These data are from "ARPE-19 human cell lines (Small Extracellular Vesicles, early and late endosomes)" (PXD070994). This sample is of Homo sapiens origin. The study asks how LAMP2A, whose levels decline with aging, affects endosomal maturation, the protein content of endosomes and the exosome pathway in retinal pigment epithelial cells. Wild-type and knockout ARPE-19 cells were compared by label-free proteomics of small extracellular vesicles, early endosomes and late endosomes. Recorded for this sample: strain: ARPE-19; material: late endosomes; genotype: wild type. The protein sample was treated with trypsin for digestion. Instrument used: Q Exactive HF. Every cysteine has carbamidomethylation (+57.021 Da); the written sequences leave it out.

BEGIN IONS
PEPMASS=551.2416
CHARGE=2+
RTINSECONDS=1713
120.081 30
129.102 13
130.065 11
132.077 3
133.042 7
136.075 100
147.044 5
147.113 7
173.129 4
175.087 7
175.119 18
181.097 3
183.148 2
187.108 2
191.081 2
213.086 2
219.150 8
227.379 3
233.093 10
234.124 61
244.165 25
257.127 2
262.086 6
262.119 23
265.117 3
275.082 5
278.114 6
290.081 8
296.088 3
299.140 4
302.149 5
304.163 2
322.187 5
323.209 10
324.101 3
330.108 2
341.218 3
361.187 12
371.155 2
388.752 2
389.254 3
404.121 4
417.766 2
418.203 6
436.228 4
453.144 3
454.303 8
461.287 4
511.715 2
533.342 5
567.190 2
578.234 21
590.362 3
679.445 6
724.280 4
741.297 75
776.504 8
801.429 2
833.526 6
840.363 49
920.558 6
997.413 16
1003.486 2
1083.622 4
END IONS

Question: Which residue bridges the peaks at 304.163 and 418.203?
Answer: Subtraction gives 114.040, which matches the residue mass of asparagine (N) (114.043).

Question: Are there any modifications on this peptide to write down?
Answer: No, there is none to report.

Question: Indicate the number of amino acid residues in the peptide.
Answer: 8 residues.

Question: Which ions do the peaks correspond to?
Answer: 175.119 -> y1 +R, 304.163 -> y2 +E, 418.203 -> y3 +N, 578.234 -> y4 +C, 741.297 -> y5 +Y, 371.155 -> y5++, 840.363 -> y6 +V, 262.119 -> b2 +NF, 361.187 -> b3 +V, 234.124 -> a2, 275.082 -> CN internal, 324.101 -> YC internal, 404.121 -> CNE internal, 120.081 -> F immonium, 133.042 -> C(cam) immonium, 136.075 -> Y immonium

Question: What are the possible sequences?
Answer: NFVYCNER [high, 99%]
Likely also present: YNCEYSGPPKPLPK (3+, m/z 550.60): 147.113 -> y1, 244.165 -> y2, 278.114 -> b2, 454.303 -> y4, 567.190 -> b4, 679.445 -> y6, 776.504 -> y7, 833.526 -> y8, 920.558 -> y9, 1083.622 -> y10